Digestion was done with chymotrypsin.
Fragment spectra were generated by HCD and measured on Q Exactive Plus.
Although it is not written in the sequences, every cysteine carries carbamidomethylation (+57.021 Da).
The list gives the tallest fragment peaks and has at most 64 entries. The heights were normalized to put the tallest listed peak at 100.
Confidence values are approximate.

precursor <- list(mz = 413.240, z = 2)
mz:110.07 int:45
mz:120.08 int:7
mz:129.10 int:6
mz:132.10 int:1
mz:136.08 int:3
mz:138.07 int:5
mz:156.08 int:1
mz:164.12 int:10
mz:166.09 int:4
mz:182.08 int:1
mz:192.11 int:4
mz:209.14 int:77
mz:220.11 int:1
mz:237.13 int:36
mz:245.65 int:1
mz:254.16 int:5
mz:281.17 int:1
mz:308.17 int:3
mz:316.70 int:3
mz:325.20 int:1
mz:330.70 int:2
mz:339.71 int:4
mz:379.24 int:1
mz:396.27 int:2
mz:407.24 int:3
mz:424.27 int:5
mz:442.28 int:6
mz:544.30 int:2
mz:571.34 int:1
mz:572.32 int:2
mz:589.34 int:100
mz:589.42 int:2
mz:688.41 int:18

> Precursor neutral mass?
It is 824.465 Da, since (m/z − 1.00728) × 2 gives that value.

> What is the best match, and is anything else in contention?
HVPRAVF, 99%

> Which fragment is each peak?
110.07 Imm-H, 120.08 Imm-F, 166.09 y1, 209.14 a2, 237.13 b2, 245.65 b4++, 254.16 int(PR), 281.17 b5++, 325.20 int(PRA), 330.70 b6++, 424.27 int(VPRA), 544.30 b5-NH3, 572.32 y5-NH3, 589.34 y5, 688.41 y6

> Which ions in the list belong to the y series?
y1, y5 and y6.